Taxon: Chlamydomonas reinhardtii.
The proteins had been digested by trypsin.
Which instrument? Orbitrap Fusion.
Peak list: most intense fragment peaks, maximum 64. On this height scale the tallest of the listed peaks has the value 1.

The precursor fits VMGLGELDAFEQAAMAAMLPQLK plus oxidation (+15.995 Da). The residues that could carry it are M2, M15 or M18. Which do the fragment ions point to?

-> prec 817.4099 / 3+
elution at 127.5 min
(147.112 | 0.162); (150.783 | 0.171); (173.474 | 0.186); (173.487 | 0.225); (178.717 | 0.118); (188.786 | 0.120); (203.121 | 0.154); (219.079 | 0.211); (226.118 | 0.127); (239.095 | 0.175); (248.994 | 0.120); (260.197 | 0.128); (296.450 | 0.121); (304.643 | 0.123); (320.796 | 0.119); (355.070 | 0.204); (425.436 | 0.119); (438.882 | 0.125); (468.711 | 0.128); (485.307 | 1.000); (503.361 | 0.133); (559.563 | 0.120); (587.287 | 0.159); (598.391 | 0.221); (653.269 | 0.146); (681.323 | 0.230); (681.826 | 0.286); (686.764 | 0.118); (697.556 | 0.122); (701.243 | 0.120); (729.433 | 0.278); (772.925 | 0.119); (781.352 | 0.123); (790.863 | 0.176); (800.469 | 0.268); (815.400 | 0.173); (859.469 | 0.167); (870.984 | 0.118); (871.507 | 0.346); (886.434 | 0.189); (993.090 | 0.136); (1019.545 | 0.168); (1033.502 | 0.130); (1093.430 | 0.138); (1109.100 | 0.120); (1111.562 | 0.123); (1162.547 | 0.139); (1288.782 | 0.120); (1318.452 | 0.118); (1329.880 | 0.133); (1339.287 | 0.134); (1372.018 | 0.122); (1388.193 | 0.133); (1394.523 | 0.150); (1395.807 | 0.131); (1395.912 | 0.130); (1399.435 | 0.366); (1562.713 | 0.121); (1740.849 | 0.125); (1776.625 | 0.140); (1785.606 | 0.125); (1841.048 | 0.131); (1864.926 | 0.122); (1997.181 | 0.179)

y6 at 729.433, y7 at 800.469 and y8 at 871.507: consistent with M15, not with M18. Judged by b6 at 587.287, b8 at 815.400 and b9 at 886.434, the fit is to M15 and not to M2. Answer: M15 (VMGLGELDAFEQAAM(ox)AAMLPQLK).

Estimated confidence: very strong
Annotated peaks:
147.112,y1
203.121,a2
260.197,y2
485.307,y4
587.287,b6
598.391,y5
729.433,y6
800.469,y7
815.400,b8
871.507,y8
886.434,b9
1033.502,b10
1162.547,b11